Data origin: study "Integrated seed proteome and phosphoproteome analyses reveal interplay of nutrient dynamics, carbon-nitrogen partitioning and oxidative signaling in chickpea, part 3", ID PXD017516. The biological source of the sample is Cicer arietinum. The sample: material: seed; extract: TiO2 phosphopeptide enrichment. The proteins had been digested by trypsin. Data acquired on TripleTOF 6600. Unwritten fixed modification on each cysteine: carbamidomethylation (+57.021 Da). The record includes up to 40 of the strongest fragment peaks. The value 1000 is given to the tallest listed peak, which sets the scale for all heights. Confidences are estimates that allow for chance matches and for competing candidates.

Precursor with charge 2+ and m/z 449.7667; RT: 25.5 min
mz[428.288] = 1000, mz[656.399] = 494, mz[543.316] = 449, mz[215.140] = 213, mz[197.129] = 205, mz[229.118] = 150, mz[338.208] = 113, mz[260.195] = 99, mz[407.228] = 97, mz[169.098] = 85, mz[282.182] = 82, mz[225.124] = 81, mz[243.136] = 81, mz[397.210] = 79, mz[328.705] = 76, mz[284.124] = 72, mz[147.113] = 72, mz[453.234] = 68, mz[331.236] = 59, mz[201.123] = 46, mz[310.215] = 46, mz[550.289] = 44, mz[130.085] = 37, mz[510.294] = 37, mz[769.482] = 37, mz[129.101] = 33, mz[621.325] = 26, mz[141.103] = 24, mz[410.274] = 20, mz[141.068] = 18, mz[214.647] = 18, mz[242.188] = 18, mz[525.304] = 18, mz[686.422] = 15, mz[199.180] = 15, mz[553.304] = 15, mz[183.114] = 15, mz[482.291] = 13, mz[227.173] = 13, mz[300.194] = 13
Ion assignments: 147.113 = y1 +K | 260.195 = y2 +I | 331.236 = y3 +A | 428.288 = y4 +P | 214.647 = y4(2+) | 543.316 = y5 +D | 656.399 = y6 +L | 328.705 = y6(2+) | 769.482 = y7 +L | 243.136 = b2 +EL | 130.085 = y1-17 | 242.188 = y2-18 | 525.304 = y5-18 | 225.124 = b2-18 | 338.208 = b3-18 | 453.234 = b4-18 | 550.289 = b5-18 | 621.325 = b6-18 | 215.140 = a2 | 141.103 = PA-28 internal | 169.098 = PA internal | 201.123 = LD-28 internal | 229.118 = LD internal | 282.182 = PAI internal | 284.124 = DPA internal | 397.210 = LDPA internal
Candidate peptides: {"ELLDPAIK": "50%", "ELIDPALK": "50%"}
These differ only by I and L, which have the same mass.